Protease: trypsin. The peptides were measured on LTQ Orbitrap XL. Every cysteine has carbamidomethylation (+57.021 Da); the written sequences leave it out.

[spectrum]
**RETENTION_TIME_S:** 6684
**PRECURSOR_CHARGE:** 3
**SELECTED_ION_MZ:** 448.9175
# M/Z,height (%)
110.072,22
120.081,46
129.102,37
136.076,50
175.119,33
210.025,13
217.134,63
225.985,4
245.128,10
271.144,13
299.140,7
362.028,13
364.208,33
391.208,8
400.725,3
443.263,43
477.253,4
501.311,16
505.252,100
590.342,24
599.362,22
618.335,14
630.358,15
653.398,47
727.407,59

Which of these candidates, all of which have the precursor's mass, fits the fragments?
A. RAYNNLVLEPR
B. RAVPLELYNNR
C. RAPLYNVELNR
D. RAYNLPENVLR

The answer is D.

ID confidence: secure
Assignments: 136.076 -> Y immonium; 175.119 -> y1; 364.208 -> y6++; 391.208 -> b3; 477.253 -> a4; 501.311 -> y4; 505.252 -> b4; 590.342 -> a5; 618.335 -> b5; 630.358 -> y5; 727.407 -> y6